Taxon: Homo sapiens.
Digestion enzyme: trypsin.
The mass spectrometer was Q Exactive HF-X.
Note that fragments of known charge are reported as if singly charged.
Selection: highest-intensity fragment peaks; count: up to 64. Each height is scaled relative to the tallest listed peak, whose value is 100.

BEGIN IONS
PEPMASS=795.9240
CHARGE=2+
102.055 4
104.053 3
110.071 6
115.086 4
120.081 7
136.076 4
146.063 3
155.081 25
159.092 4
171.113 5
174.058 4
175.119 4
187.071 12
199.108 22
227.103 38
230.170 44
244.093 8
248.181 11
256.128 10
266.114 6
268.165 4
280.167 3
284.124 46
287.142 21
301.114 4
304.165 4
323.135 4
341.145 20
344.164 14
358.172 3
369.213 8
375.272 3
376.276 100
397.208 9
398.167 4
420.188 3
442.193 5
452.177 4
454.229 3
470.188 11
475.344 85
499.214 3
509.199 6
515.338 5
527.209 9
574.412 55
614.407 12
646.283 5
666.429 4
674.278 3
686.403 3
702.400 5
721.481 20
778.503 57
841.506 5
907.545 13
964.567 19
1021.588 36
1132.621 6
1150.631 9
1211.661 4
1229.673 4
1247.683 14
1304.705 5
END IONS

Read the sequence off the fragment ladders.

The uncharged mass of the precursor at m/z 795.9240 (2+) is 1589.833 Da.

y series, C-terminal residue first, counted from water plus a proton (19.018):
y1 376.276: +357.258 = K(+229.16)
y2 475.344: +99.068 = V
y3 574.412: +99.068 = V
y4 721.481: +147.069 = F
y5 778.503: +57.022 = G
y6 907.545: +129.042 = E
y7 964.567: +57.022 = G
y8 1021.588: +57.021 = G
y9 1150.631: +129.043 = E
y10 1247.683: +97.052 = P
y11 1304.705: +57.022 = G
Interval from the last y ion to the full peptide (MH+): 286.14 = residues not identified by this step

b fragments, read from the N-terminus, starting with one proton (1.007):
b1 174.058: +173.051 = M with the terminal +42.01
b2 287.142: +113.084 = L/I
b3 344.164: +57.022 = G

The matched peptide reads (+42.01)-MLGPEGGEGFVVK(+229.16) and has a calculated mass of 1589.833 Da. The steps do not tell L from I, so the letters chosen there are not shown by the ladders.

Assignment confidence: 0.99
Assignments:
immonium E 102.055
immonium M 104.053
immonium F 120.081
a1 146.063
int. GP 155.081
int. LG 171.113
b1 174.058
int. EG 187.071
int. PE-CO 199.108
int. PE 227.103
intact tag 230.170
int. EGG 244.093
int. GPE-H2O 266.114
int. LGP 268.165
int. GPE 284.124
b2 287.142
int. GGEG 301.114
int. GFV 304.165
int. GPEG 341.145
b3 344.164
y1 376.276
int. LGPE 397.208
int. PEGGE 470.188
y2 475.344
int. PEGGEG 527.209
y3 574.412
y4 721.481
y5 778.503
y6 907.545
y7 964.567
y8 1021.588
y9-H2O 1132.621
y9 1150.631
y10-H2O 1229.673
y10 1247.683
y11 1304.705